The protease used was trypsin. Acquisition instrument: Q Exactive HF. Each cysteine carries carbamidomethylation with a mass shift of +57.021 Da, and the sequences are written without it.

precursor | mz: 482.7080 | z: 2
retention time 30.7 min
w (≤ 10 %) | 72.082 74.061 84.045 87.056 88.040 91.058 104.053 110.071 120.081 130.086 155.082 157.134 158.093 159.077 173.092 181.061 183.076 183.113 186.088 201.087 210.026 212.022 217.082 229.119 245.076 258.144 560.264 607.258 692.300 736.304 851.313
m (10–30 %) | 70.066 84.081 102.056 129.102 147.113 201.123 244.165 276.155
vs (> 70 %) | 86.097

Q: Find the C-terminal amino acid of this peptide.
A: Lysine, K.

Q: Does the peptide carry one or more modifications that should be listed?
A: No reportable modification.

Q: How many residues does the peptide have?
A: 8 residues.

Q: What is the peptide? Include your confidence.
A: LDESEDEK
P(correct): 99%

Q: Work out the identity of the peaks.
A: 86.097 (immonium L/I), 129.102 (y1-18), 147.113 (y1), 84.081 (immonium K-17), 201.123 (a2), 102.056 (immonium E), 276.155 (y2), 229.119 (b2), 130.086 (y1-17), 258.144 (y2-18), 88.040 (immonium D), 84.045 (immonium E-18), 245.076 (internal-DE), 217.082 (internal-ES), 607.258 (y5), 736.304 (y6)

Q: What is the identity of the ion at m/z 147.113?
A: m/z 147.113 is labelled y1, which refers to the last residue (K), charge 1+.

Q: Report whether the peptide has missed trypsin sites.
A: It has none.